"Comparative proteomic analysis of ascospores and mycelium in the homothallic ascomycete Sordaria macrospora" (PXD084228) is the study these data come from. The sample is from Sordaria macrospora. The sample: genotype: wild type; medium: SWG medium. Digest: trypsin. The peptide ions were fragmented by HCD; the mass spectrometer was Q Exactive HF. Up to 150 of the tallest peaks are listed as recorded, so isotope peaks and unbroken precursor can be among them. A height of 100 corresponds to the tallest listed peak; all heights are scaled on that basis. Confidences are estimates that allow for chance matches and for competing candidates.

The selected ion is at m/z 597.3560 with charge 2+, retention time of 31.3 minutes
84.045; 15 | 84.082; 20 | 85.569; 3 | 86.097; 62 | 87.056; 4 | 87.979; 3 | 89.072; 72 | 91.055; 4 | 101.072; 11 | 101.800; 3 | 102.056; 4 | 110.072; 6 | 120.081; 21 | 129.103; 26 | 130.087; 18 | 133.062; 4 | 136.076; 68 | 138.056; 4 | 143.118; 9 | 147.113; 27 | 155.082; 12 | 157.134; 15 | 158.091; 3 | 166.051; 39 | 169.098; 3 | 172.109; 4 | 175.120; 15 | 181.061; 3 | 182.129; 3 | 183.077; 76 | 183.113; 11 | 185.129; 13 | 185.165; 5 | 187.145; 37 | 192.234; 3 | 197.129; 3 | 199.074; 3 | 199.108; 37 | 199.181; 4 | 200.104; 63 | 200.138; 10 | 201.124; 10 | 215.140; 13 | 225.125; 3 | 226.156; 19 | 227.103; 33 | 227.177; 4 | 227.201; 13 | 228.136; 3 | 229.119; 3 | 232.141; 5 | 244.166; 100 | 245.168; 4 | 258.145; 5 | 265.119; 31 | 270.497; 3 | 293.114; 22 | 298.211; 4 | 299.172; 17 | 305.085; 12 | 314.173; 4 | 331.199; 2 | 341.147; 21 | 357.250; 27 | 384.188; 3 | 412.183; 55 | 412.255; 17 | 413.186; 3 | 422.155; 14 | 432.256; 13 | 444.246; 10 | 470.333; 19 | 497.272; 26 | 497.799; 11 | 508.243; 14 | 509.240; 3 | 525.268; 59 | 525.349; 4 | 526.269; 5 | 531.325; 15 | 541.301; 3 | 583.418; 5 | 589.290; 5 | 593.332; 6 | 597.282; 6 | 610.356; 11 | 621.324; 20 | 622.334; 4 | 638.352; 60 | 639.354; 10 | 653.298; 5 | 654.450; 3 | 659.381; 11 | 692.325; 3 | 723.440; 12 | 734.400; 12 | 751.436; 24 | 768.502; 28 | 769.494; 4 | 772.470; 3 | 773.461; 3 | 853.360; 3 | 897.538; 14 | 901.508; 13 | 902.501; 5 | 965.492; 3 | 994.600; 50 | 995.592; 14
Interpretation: AQPENAIILPK (prob. 0.90)
Modified residues: none | Molecular formula: C54H92N14O16 | Calculated mass: 1192.6816 Da | Matched intensity: 50% | Bond coverage: 9 of 10 | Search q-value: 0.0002 | Precursor neutral mass: 1192.697 Da | Residues the ladder does not order: A1-Q2
Peak labels: 244.166 y2, 183.077 b2-NH3, 200.104 b2, 86.097 imm. L/I, 638.352 internal-PENAII, 525.268 internal-PENAI, 412.183 internal-PENA, 994.600 y9, 768.502 y7, 147.113 y1, 357.250 y3, 129.103 y1-H2O, 341.147 internal-PEN, 84.082 imm. K-NH3, 470.333 y4, 226.156 y2-H2O, 130.087 y1-NH3, 412.255 internal-NAII, 299.172 internal-NAI, 84.045 imm. E-H2O, 897.538 y8, 497.799 y9(2+), 101.072 imm. Q, 639.354 internal-PENAII iso1, 583.418 y5, 526.269 internal-PENAI iso1, 87.056 imm. N, 172.109 a2, 298.211 internal-AII, 245.168 y2 iso1, 102.056 imm. E, 654.450 y6, 413.186 internal-PENA iso1